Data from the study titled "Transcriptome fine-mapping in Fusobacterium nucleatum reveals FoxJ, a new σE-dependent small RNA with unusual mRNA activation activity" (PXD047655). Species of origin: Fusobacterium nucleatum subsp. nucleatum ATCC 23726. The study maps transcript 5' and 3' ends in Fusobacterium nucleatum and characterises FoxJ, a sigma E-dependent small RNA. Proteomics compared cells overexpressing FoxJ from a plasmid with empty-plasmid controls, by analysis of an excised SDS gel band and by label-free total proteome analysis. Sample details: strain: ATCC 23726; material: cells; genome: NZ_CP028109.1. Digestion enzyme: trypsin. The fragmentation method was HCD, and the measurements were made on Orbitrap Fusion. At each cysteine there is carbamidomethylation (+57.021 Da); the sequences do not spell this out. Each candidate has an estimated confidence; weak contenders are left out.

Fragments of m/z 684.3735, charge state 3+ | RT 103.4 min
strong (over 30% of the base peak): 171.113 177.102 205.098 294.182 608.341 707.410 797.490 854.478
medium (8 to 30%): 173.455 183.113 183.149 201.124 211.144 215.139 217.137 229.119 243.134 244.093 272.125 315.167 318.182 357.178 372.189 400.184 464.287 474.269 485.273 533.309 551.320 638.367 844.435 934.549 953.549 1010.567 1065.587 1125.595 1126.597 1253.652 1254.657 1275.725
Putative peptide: GFLEVETPIMHPILGGAAAK
P(correct): 45%
Alternatives: GFLEVETPLMHPILGGAAAK (confidence 45%)
Explained peaks under the best match: a2 (177.102), y2-NH3 (201.124), b2 (205.098), y7^2+ (294.182), b3 (318.182), y6 (474.269), y13^2+ (638.367), y9 (797.490), y10 (934.549), y11 (1065.587), y13 (1275.725)